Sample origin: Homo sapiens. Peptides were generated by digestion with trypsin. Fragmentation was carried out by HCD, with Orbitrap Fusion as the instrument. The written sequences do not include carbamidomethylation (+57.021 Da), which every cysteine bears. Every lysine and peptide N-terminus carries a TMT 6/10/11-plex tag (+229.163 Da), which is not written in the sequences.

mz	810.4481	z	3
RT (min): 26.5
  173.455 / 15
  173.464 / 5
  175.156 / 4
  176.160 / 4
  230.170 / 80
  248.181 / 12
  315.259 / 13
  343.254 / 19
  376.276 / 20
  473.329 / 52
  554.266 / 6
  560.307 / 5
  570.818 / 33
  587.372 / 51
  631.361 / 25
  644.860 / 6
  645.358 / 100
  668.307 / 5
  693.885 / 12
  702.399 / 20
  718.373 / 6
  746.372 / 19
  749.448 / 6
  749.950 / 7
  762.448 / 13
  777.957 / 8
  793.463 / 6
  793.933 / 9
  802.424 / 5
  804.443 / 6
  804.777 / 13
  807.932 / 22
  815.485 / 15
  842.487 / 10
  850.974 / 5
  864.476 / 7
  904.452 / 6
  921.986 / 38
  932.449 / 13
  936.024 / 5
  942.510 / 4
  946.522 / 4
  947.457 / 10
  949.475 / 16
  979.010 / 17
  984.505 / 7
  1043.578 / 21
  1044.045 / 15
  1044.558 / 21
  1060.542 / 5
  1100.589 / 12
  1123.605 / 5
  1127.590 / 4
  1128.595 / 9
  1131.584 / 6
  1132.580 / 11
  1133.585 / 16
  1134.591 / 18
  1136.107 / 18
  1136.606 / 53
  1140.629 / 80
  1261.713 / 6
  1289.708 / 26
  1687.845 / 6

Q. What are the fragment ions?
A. 230.17 cleaved tag, 315.26 a1, 343.25 b1, 376.28 y1, 473.33 y2, 554.27 int PPMID, 560.31 b3, 570.82 y8²⁺, 587.37 y3, 645.36 b7²⁺, 668.31 int PPMIDN, 693.89 b8²⁺, 702.40 y4, 718.37 a5, 746.37 b5, 749.45 y9²⁺, 749.95 y9²⁺ M+1, 804.44 precursor-H2O³⁺, 804.78 precursor-NH3³⁺, 807.93 b10²⁺, 815.49 y5, 842.49 y10²⁺, 864.48 b11²⁺, 904.45 a6, 921.99 b12²⁺, 932.45 b6, 946.52 y6, 979.01 b13²⁺, 1043.58 y7, 1044.05 y14²⁺, 1123.61 y8-NH3, 1140.63 y8, 1261.71 a7, 1289.71 b7

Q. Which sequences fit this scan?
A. IGCGEWKPPMIDNPK
Assignment confidence: 0.99

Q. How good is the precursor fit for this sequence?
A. Compared with the calculated m/z (810.4478), the error amounts to +0.4 ppm.

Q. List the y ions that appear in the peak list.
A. y1, y2, y3, y4, y5, y6, y7, y8, y9, y10 and y14.

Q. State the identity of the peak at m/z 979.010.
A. Peak m/z 979.010 -> b13²⁺: the first 13 residues (IGCGEWKPPMIDN), charge 2+.

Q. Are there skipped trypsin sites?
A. Count: 0.